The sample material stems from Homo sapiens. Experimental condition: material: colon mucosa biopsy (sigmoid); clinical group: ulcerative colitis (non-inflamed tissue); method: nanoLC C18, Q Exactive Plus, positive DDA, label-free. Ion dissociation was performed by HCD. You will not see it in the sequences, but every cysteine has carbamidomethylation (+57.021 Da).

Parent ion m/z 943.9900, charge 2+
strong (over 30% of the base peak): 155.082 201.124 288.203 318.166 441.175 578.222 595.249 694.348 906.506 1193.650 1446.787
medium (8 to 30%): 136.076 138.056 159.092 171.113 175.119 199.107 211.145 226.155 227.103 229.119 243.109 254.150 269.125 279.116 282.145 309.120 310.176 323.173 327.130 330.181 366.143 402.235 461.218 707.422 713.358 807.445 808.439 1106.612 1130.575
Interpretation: (pyro)-QSQNPGVSTVVLGAYDLR
Probability: 0.99
Mods: cyclisation to pyroglutamate on the N-terminus
Mass error: +6.4 ppm
Explained intensity: 71%
Bonds covered: 10 of 17
From protein: Azurocidin (AZU1, P20160)
Measured neutral mass: 1885.965 Da
Ion assignments:
y11: 1193.65
y2: 288.20
y6: 694.35
y8: 906.51
int. TV: 201.12
b4: 441.18
y14: 1446.79
b6: 595.25
int. PG: 155.08
b6-17: 578.22
immonium Y: 136.08
y1: 175.12
y10: 1106.61
b3-18: 309.12
y7: 807.45
b3: 327.13
int. PGV: 254.15
int. QN: 243.11
int. DL: 229.12
int. LG: 171.11
int. NPG: 269.13